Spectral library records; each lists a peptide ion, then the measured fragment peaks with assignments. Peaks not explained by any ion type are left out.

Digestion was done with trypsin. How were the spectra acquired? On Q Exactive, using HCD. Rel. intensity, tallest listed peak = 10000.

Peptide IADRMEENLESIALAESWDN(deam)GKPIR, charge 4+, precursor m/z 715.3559
• 1386.701 <789> <y12>
• 1288.589 <2446> <b11>
• 1273.614 <3347> <y11>
• 1270.586 <2988> <b11-H2O>
• 1201.550 <2869> <b10>
• 1184.557 <751> <y10-H2O>
• 1073.531 <5996> <y9>
• 1072.516 <2947> <b9>
• 1044.518 <1522> <a9>
• 986.506 <2118> <y8>
• 959.427 <10000> <b8>
• 893.963 <662> <y16++>
• 845.382 <2681> <b7>
• 829.429 <3350> <y15++>
• 820.399 <1725> <b15-NH3++>
• 800.430 <4072> <y7>
• 729.375 <7739> <y13++>
• 693.853 <4836> <y12++>
• 685.401 <7310> <y6>
• 644.797 <1576> <b11++>
• 637.312 <5796> <y11++>
• 635.789 <2300> <b11-H2O++>
• 628.314 <1576> <y11-H2O++>
• 601.794 <4058> <y10++>
• 601.271 <723> <b10++>
• 592.785 <867> <y10-H2O++>
• 570.372 <8213> <y5>
• 537.268 <4023> <y9++>
• 536.754 <722> <b9++>
• 480.218 <2622> <b8++>
• 471.704 <710> <b8-NH3++>
• 385.255 <6016> <y3>
• 385.211 <656> <internal ALAE>
• 343.204 <1591> <y6++>
• 288.119 <563> <internal AES>
• 274.119 <605> <internal SW>
• 272.161 <1635> <a3>
• 256.166 <390> <internal ALA>
• 243.135 <673> <internal LE>
• 228.135 <998> <internal NL>
• 217.082 <403> <internal ES>
• 215.139 <439> <internal LE-CO>
• 211.144 <589> <internal PI>
• 201.124 <2047> <internal SI>
• 201.087 <950> <internal AE>
• 200.139 <709> <internal NL-CO>
• 185.129 <3828> <b2>
• 183.149 <365> <internal PI-CO>
• 175.119 <923> <y1>
• 173.128 <2255> <internal SI-CO>
• 159.092 <1702> <imm W>
• 157.134 <2162> <a2>
Certainty: high, 99%

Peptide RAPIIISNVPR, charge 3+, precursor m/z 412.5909
• 685.401 <4602> <y6>
• 668.371 <305> <y6-NH3>
• 667.388 <271> <y6-H2O>
• 664.446 <620> <b6>
• 572.315 <10000> <y5>
• 551.367 <9248> <b5>
• 523.371 <3843> <a5>
• 485.282 <2317> <y4>
• 438.282 <8325> <b4>
• 410.288 <3025> <a4>
• 371.242 <906> <y3>
• 272.172 <1821> <y2>
• 255.146 <1915> <y2-NH3>
• 228.147 <225> <b2>
• 202.083 <313> <internal SN>
• 201.122 <283> <internal IS>
• 186.123 <262> <y3++>
• 175.119 <1412> <y1>
• 173.128 <417> <internal IS-CO>
• 158.093 <240> <y1-NH3>
Certainty: high, 99%

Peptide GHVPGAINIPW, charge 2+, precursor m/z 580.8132
• 859.478 <1870> <b9>
• 842.457 <315> <b9-NH3>
• 831.483 <887> <a9>
• 753.396 <120> <y7-NH3>
• 746.396 <1445> <b8>
• 632.357 <651> <b7>
• 566.331 <1559> <internal PGAINI>
• 552.309 <122> <y10++>
• 519.269 <568> <b6>
• 453.245 <1221> <internal PGAIN>
• 415.233 <107> <y3>
• 339.204 <307> <internal PGAI>
• 302.150 <10000> <y2>
• 294.156 <741> <b3>
• 228.135 <186> <internal IN>
• 226.119 <145> <internal PGA>
• 211.145 <122> <internal IP>
• 205.097 <1223> <y1>
• 200.141 <108> <internal IN-CO>
• 195.088 <745> <b2>
• 185.129 <112> <internal AI>
• 159.092 <502> <imm W>
• 157.134 <122> <internal AI-CO>
Certainty: high, 99%

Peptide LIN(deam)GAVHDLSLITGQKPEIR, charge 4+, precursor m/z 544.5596
• 1241.731 <498> <y11>
• 1154.691 <394> <y10>
• 1134.610 <203> <b11>
• 1041.603 <1077> <y9>
• 1021.528 <1324> <b10>
• 928.522 <4814> <y8>
• 911.501 <245> <y8-NH3>
• 853.986 <720> <y15++ isotope>
• 853.488 <566> <y15++>
• 827.475 <2849> <y7>
• 803.949 <3315> <y14++>
• 770.450 <917> <y6>
• 735.421 <2222> <y13++>
• 688.384 <1569> <b7-H2O>
• 688.049 <855> <y19+++>
• 650.355 <5439> <y18+++>
• 642.398 <1322> <y5>
• 621.363 <634> <y11++>
• 612.011 <2119> <y17+++>
• 593.004 <231> <y16+++>
• 569.325 <897> <b6>
• 536.303 <2566> <y14+++>
• 521.305 <555> <y9++>
• 514.300 <6060> <y4>
• 464.765 <1998> <y8++>
• 414.241 <630> <y7++>
• 377.217 <134> <y6-NH3++>
• 366.179 <242> <internal HDL>
• 357.177 <187> <internal IN(deam)GA>
• 355.200 <144> <internal KPE>
• 343.160 <216> <internal N(deam)GAV>
• 321.701 <271> <y5++>
• 288.203 <4475> <y2>
• 287.136 <231> <internal TGQ>
• 253.094 <726> <internal HD>
• 244.093 <2432> <internal N(deam)GA>
• 237.135 <224> <internal VH>
• 227.176 <2135> <b2>
• 201.124 <266> <internal LS>
• 199.181 <10000> <a2>
• 186.088 <145> <internal GQ>
• 183.113 <119> <internal LS-H2O>
• 175.119 <701> <y1>
• 173.129 <155> <internal LS-CO>
• 173.056 <851> <internal N(deam)G>
• 159.077 <140> <internal TG>
Certainty: fairly high, 95%

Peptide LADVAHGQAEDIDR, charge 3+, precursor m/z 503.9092
• 1111.494 <1135> <y10>
• 1040.460 <2487> <y9>
• 903.405 <10000> <y8>
• 846.385 <1049> <y7>
• 829.363 <287> <y7-NH3>
• 828.374 <616> <y7-H2O>
• 718.328 <2281> <y6>
• 698.818 <5991> <y13++>
• 690.303 <262> <y13-NH3++>
• 689.816 <223> <y13-H2O++>
• 663.299 <6201> <y12++>
• 654.787 <1008> <y12-NH3++>
• 654.295 <619> <y12-H2O++>
• 647.290 <1147> <y5>
• 605.787 <1854> <y11++>
• 556.254 <2278> <y10++>
• 520.736 <7144> <y9++>
• 518.252 <1477> <y4>
• 470.257 <179> <b5>
• 423.194 <840> <internal DVAH>
• 403.226 <2642> <y3>
• 394.177 <231> <internal AHGQ>
• 308.167 <236> <internal VAH>
• 300.153 <634> <b3>
• 290.142 <216> <y2>
• 286.137 <842> <internal ADV>
• 273.116 <151> <y2-NH3>
• 266.122 <144> <internal AHG>
• 215.100 <769> <internal DV>
• 209.101 <1305> <internal AH>
• 195.085 <285> <internal HG>
• 187.106 <743> <internal DV-CO>
• 185.126 <2014> <b2>
• 181.106 <541> <internal AH-CO>
• 175.117 <2507> <y1>
• 158.090 <137> <y1-NH3>
• 157.132 <5259> <a2>
Certainty: fairly high, 90%

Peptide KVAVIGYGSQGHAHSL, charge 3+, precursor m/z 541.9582
• 1226.594 <1617> <y12>
• 1113.507 <4573> <y11>
• 1056.480 <1648> <y10>
• 893.419 <3199> <y9>
• 875.501 <936> <b9>
• 875.414 <998> <y9-H2O>
• 836.399 <1671> <y8>
• 732.340 <1144> <y7-NH3>
• 698.847 <904> <y14++>
• 621.310 <3099> <y6>
• 613.798 <1447> <y12++>
• 604.796 <975> <y12-H2O++>
• 568.381 <2672> <b6>
• 564.284 <938> <y5>
• 557.255 <3495> <y11++>
• 548.251 <1235> <y11-H2O++>
• 528.747 <926> <y10++>
• 447.216 <1261> <y9++>
• 427.229 <1418> <y4>
• 398.276 <2049> <b4>
• 370.281 <780> <a4>
• 366.182 <705> <y7-H2O++>
• 356.192 <2662> <y3>
• 341.219 <1003> <internal AVIG>
• 299.207 <1102> <b3>
• 296.135 <735> <internal AHS>
• 270.181 <2701> <internal VAV>
• 228.170 <2987> <b2>
• 219.134 <2619> <y2>
• 211.144 <1705> <b2-NH3>
• 210.160 <1744> <b2-H2O>
• 200.176 <812> <a2>
• 141.102 <1737> <b3-H2O++>
• 136.076 <10000> <imm Y>
• 132.102 <1243> <y1>
• 110.071 <2457> <imm H>
• 101.107 <1217> <a1>
Certainty: high, 99%